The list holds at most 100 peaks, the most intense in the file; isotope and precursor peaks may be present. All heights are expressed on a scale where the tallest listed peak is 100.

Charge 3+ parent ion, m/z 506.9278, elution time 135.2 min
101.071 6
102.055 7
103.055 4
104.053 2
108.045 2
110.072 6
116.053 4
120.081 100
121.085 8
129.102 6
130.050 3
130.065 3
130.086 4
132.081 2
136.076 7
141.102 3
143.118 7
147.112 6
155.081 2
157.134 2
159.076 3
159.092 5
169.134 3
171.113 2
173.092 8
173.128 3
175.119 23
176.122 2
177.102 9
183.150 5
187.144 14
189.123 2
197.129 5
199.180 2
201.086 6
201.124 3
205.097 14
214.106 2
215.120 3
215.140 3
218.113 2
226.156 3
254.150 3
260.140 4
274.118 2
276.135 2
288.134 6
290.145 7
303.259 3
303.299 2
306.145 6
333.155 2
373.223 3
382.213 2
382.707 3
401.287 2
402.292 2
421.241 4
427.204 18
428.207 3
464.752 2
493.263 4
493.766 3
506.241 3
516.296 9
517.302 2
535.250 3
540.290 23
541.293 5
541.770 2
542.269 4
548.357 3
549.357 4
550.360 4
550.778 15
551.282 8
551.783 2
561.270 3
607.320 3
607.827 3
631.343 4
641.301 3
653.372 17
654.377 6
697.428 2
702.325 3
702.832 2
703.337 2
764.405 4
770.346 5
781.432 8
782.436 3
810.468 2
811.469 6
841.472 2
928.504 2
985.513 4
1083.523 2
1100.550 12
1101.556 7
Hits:
1. FGTLN[+0.9840]GFQILHDR	near certain
Mods: deamidation on N5
Molecular formula: C69H103N19O20
Theoretical neutral mass: 1517.7627 Da
Explained intensity: 66%
Cleavages seen: 11 of 12
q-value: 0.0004
Precursor neutral mass: 1517.762 Da
Residues whose order the peaks leave open: F1-G2
Peak labels:
* 101.071 = immonium Q
* 110.072 = immonium H
* 120.081 = immonium F
* 121.085 = immonium F iso1
* 159.076 = internal-GT
* 175.119 = y1
* 176.122 = y1 iso1
* 177.102 = a2
* 187.144 = internal-TL-CO
* 197.129 = internal-TL-H2O
* 205.097 = b2
* 214.106 = y3++
* 215.140 = internal-TL
* 276.135 = internal-FQ
* 288.134 = b3-H2O
* 290.145 = y2
* 306.145 = b3
* 333.155 = internal-GFQ
* 382.213 = y6-H2O++
* 382.707 = y6-NH3++
* 427.204 = y3
* 428.207 = y3 iso1
* 464.752 = y7++
* 493.263 = y8++
* 493.766 = y8++ iso1
* 540.290 = y4
* 541.293 = y4 iso1
* 541.770 = y9-H2O++
* 542.269 = y9-NH3++
* 550.778 = y9++
* 551.282 = y9++ iso1
* 551.783 = y9++ iso2
* 607.320 = y10++
* 607.827 = y10++ iso1
* 653.372 = y5
* 654.377 = y5 iso1
* 764.405 = y6-NH3
* 781.432 = y6
* 782.436 = y6 iso1
* 928.504 = y7
* 985.513 = y8
* 1083.523 = y9-NH3
* 1100.550 = y9
* 1101.556 = y9 iso1

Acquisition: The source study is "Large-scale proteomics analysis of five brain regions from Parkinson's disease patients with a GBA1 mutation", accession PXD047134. Organism(s): Homo sapiens. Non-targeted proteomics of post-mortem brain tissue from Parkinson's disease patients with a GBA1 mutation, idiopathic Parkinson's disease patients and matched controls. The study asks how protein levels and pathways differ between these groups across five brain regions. Conditions of this sample: material: brain tissue; clinical group: idiopathic Parkinson's disease. The proteins underwent trypsin digestion. The instrument was Q Exactive HF, and the fragmentation method was HCD.